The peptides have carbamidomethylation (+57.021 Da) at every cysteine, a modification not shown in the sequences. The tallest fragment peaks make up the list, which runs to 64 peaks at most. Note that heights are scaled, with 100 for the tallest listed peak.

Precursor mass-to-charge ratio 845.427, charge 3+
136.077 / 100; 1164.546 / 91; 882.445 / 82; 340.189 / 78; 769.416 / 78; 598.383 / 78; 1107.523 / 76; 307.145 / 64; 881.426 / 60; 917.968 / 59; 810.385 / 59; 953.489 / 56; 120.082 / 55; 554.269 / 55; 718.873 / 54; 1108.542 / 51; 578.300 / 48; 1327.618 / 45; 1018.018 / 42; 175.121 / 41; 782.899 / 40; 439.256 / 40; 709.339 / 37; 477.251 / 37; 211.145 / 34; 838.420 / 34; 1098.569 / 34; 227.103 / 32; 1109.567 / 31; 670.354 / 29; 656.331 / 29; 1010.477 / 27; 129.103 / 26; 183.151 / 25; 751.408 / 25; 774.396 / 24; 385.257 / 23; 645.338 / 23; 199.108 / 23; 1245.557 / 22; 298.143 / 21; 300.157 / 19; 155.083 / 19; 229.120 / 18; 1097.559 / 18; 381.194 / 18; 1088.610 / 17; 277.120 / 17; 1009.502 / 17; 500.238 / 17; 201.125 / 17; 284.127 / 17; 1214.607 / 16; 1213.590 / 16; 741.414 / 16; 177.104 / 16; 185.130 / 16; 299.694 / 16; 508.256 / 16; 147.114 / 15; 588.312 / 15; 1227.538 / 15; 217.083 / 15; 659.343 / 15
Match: ALGEELGVPLEVYGPEATMTGICK
Probability: 99%
Alternative assignments: nothing close
Modifications: only the fixed ones; Monoisotopic mass: 2533.2444 Da; Matched intensity: 59%; Bond coverage: 15 of 23; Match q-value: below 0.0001; Measured neutral mass: 2533.259 Da; Order taken from the database: A1-L2, G3-E5, L6-G7, P9-V12, G21-I22
Interpreted peaks:
* 147.114 = y1
* 307.145 = y2
* 477.251 = y4
* 578.300 = y5
* 709.339 = y6
* 810.385 = y7
* 881.426 = y8
* 1010.477 = y9
* 1107.523 = y10
* 554.269 = y10(2+)
* 1164.546 = y11
* 1327.618 = y12
* 1018.018 = y19(2+)
* 185.130 = b2
* 500.238 = b5
* 670.354 = b7
* 769.416 = b8
* 129.103 = y1-18
* 1009.502 = y19-17(2+)
* 751.408 = b8-18
* 741.414 = a8
* 155.083 = int. GP
* 183.151 = int. PL-28
* 199.108 = int. PE-28
* 201.125 = int. EV-28
* 211.145 = int. PL
* 227.103 = int. PE
* 229.120 = int. EV
* 284.127 = int. GPE
* 298.143 = int. PEA
* 300.157 = int. LGE
* 340.189 = int. PLE
* 439.256 = int. VPLE
* 659.343 = int. PLEVYG
* 136.077 = imm Y

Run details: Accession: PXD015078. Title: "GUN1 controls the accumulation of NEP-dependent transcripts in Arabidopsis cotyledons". Sample from Arabidopsis thaliana. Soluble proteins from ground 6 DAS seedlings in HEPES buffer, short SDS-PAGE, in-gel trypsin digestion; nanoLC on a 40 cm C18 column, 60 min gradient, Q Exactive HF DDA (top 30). The sample: strain: Col-0; genotype: wild type; material: seedlings (cotyledons); treatment: lincomycin; time: 6 days after sowing; extract: soluble protein fraction. Cleavage enzyme: trypsin.